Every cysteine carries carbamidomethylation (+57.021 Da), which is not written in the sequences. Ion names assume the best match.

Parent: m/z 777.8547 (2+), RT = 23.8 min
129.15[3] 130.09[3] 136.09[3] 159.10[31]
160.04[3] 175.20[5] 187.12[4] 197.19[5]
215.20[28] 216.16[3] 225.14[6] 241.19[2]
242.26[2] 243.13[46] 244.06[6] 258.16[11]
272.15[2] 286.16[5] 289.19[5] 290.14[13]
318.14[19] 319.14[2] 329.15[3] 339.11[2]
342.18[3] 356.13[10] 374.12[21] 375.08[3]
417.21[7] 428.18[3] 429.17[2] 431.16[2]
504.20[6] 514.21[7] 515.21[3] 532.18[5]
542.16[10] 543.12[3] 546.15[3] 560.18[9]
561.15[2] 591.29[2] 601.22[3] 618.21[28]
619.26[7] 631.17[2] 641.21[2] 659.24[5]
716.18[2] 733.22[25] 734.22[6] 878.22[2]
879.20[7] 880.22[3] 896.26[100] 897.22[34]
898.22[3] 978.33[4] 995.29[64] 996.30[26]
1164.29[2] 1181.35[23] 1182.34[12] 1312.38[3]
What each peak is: y(7) (896.26), y(8) (995.29), b(2) (243.13), y(7) isotope (897.22), immonium W (159.10), a(2) (215.20), y(5) (618.21), y(8) isotope (996.30), y(6) (733.22), y(9) (1181.35), b(3) (374.12), y(9) isotope (1182.34), b(3)-H2O (356.13), b(4)-H2O (542.16), b(4) (560.18), y(3) (417.21), y(5) isotope (619.26), y(7)-NH3 (879.20), y(4) (504.20), y(6) isotope (734.22), b(2)-H2O (225.14), b(5) (659.24), a(4) (532.18), y(2) (289.19), y(8)-NH3 (978.33), b(3) isotope (375.08), y(5)-NH3 (601.22), y(7)-NH3 isotope (880.22), immonium Y (136.09), y(9)++ (591.29), y(6)-NH3 (716.18), b(4) isotope (561.15), b(5)-H2O (641.21), a(5) (631.17), y(2)-NH3 (272.15), y(7)-H2O (878.22)
Proposed peptide: ELMWVYDNSQNR
Match probability: 99%
Competing matches: none close
Calculated mass: 1553.6933 Da
Mass error: +1.0 ppm
Intensity explained: 82%
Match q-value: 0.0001
Protein's organism: Drosophila melanogaster
Measured neutral mass: 1553.695 Da
Residues whose order the peaks leave open: E1-L2, N11-R12

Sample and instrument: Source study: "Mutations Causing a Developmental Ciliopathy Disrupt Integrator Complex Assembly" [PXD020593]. The study's record names Drosophila melanogaster and Homo sapiens. Experimental condition: strain: S2. Digestion was done with trypsin. Acquisition was done on Orbitrap Fusion. The fragment scans are low resolution (about ±0.5 m/z).